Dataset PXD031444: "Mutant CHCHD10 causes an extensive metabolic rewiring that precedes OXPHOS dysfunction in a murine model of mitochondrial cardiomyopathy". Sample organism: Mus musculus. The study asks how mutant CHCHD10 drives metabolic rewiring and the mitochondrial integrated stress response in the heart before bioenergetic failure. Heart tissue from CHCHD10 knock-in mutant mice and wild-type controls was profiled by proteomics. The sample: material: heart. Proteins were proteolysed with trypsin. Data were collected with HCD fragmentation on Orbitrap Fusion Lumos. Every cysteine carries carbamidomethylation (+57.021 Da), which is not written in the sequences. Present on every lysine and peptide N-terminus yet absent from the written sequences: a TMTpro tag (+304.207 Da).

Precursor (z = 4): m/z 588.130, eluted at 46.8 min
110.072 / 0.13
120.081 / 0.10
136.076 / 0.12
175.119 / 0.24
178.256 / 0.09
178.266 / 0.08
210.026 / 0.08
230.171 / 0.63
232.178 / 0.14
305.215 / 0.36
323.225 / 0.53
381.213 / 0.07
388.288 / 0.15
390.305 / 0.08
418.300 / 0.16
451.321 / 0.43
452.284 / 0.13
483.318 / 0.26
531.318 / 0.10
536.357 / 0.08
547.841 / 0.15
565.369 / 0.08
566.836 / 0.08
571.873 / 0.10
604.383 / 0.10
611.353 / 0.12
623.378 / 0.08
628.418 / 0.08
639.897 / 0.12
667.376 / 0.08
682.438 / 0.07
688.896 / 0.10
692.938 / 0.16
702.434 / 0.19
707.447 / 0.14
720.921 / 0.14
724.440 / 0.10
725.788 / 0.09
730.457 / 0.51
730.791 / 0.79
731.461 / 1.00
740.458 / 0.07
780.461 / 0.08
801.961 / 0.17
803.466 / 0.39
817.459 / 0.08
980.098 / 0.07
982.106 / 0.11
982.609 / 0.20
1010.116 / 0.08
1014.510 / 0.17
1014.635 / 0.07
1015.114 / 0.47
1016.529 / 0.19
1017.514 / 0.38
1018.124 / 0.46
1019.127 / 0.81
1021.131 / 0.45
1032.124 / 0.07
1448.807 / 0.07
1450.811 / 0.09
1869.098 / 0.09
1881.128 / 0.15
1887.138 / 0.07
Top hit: LKDELASTKK [90%]
Formula: C81[13C]28H189N17[15N]8O29; Calculated monoisotopic mass: 2348.4785 Da; Share of listed intensity explained: 16%; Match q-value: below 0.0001; Source protein: B-cell receptor-associated protein 31 (Bcap31, Q61335); Order not shown by the fragments: K2-D3, S7-K9
Explained peaks: tag ion 305.215, a1 390.305, b1 418.300, y1 451.321, b3 2+ 483.318, y4 2+ 536.357, b4 2+ 547.841, y5 2+ 571.873, b5 2+ 604.383, y6 2+ 628.418, b6 2+ 639.897, y7 2+ 692.938